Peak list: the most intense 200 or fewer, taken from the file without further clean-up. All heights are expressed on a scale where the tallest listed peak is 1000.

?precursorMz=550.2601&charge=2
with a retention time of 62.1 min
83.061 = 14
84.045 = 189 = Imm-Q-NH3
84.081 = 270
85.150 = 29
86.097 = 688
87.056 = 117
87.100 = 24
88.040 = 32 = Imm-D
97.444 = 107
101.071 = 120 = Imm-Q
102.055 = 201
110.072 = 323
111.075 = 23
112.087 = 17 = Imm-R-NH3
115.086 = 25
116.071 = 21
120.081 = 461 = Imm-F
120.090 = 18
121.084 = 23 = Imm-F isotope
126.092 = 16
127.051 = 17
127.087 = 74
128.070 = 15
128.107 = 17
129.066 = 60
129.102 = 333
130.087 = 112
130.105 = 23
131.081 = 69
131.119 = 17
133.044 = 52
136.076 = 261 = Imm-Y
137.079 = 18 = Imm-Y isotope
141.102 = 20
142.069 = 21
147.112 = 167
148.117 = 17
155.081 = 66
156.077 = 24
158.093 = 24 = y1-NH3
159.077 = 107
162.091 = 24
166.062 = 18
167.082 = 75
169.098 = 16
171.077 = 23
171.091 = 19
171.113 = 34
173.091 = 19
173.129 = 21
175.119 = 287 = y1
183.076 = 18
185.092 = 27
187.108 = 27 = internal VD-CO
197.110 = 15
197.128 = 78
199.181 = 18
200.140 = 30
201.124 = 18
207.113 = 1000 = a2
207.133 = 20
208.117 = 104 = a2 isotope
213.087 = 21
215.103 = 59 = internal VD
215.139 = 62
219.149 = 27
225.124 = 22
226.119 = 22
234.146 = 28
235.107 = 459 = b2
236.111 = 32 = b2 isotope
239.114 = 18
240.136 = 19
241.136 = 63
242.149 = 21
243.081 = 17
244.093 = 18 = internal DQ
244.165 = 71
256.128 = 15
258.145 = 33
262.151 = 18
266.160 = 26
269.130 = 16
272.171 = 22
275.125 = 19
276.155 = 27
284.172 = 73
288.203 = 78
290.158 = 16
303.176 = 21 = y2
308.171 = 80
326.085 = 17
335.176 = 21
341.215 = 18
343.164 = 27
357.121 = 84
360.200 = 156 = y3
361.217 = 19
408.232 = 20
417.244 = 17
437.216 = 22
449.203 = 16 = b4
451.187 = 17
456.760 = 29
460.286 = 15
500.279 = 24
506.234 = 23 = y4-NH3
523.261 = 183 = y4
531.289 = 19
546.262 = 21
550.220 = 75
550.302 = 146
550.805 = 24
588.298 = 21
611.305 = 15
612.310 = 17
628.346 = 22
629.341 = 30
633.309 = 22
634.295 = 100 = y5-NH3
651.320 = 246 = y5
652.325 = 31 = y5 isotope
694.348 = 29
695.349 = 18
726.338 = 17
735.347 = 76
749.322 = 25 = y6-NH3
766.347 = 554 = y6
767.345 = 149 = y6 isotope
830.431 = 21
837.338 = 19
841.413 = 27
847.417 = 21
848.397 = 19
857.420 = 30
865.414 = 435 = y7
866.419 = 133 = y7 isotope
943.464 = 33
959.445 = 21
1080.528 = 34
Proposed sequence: SFVDQYGQR
How sure: 0.99
Lower-ranked matches: none found
Mods: none
Molecular formula: C48H70N14O16
Calculated monoisotopic mass: 1098.5094 Da
Mass error: -3.4 ppm
Bond coverage: 7 of 8
Precursor neutral mass: 1098.506 Da
Stretches of unproven order: S1-F2

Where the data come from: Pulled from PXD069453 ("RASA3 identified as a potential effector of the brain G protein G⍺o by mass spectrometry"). Sampled organism(s): Mus musculus. Recorded for this sample: material: whole brain lysate immunoprecipitate; treatment: anti-Gαo IP, GDP; dose: 100 µM nucleotide; extract: gel plug in-gel tryptic digest. Protease: trypsin. Tandem mass spectra were obtained on Q Exactive Plus by means of HCD fragmentation.